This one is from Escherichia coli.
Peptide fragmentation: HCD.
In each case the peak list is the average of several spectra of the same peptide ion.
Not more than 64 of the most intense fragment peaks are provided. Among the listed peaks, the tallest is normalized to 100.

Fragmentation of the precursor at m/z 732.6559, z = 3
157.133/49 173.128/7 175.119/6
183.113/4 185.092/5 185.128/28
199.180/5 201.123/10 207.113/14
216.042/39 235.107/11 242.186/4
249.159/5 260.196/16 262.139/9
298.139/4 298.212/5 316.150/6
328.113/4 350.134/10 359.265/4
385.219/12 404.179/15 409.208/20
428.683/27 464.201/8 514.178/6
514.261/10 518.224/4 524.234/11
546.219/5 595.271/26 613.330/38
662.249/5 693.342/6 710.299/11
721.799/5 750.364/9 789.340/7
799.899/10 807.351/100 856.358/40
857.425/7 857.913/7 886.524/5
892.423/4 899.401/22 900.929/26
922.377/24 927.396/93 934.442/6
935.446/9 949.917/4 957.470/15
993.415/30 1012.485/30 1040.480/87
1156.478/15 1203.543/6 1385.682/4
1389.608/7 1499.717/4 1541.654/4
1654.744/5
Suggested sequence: RLDEVY[+79.9663]ALYADPDADFDK
Conf.: 99%
Modified residues: phosphorylation on Y6
Molecular formula: C95H139N22O36P
Backbone bonds with an ion: 14 of 17
Source protein: Energy-dependent translational throttle protein EttA (ettA, P0A9W3)
Species: Escherichia coli
Order taken from the database: R1-D3, D17-K18
Ions assigned:
* 157.133 = int. AL-CO
* 185.128 = int. AL
* 207.113 = int. YA-CO
* 216.042 = immonium Y(ph)
* 235.107 = int. YA
* 262.139 = y2
* 298.139 = y5++
* 328.113 = int. DPD
* 350.134 = int. YAD
* 385.219 = b3
* 404.179 = y7++
* 409.208 = y3
* 428.683 = b6++
* 464.201 = b7++
* 514.261 = b4
* 524.234 = y4
* 546.219 = int. PDADF
* 595.271 = y5
* 613.330 = b5
* 710.299 = y6
* 789.340 = y7-H2O
* 807.351 = y7
* 856.358 = b6
* 899.401 = a7
* 922.377 = y8
* 927.396 = b7
* 993.415 = y9
* 1012.485 = a8
* 1040.480 = b8
* 1156.478 = y10
* 1203.543 = b9
* 1389.608 = b11